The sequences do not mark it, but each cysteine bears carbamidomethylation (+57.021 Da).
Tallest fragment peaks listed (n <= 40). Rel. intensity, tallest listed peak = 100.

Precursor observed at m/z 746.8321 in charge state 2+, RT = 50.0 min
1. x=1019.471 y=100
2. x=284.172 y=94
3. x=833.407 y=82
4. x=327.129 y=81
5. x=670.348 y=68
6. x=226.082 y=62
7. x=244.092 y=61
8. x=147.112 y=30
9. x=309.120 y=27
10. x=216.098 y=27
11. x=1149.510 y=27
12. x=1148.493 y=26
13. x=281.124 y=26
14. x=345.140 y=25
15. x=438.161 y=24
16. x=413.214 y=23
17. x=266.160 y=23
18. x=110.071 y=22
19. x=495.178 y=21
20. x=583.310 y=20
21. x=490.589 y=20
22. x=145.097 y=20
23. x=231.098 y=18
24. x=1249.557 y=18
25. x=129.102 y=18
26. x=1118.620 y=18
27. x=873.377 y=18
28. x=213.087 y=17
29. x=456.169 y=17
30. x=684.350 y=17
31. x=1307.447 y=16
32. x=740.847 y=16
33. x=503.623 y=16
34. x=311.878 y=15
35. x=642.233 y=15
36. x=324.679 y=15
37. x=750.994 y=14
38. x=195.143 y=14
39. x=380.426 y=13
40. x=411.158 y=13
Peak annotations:
| m/z | ion |
|---|---|
| 147.112 | y1 +K |
| 284.172 | y2 +H |
| 413.214 | y3 +E |
| 583.310 | y5 +GI |
| 670.348 | y6 +S |
| 833.407 | y7 +Y |
| 1019.471 | y9 +GE |
| 1148.493 | y10 +E |
| 1249.557 | y11 +T |
| 244.092 | b2 +EN |
| 345.140 | b3 +T |
| 129.102 | y1-18 |
| 266.160 | y2-18 |
| 226.082 | b2-18 |
| 327.129 | b3-18 |
| 456.169 | b4-18 |
| 642.233 | b6-18 |
| 216.098 | a2 |
| 213.087 | int TE-18 |
| 231.098 | int TE |
| 110.071 | imm(H) |
Best match: ENTEGEYSGIEHK 99%
Chemical formula: C62H93N17O26
Bond coverage: 9 of 12
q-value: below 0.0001
From protein: Isocitrate dehydrogenase [NAD] subunit, mitochondrial (TRIADDRAFT_54615, B3RSJ1)
Location: 164-176
Observed mass: 1491.650 Da
Order taken from the database: E1-N2, G5-E6, G9-I10

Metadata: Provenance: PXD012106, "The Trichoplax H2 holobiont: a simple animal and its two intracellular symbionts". The sample was obtained from Trichoplax sp. H2. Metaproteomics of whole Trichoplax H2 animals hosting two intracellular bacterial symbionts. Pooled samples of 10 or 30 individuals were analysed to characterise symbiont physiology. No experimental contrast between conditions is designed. Recorded for this sample: material: whole animals. The protein sample was treated with trypsin for digestion. Instrument used: Q Exactive. Fragmentation used: HCD.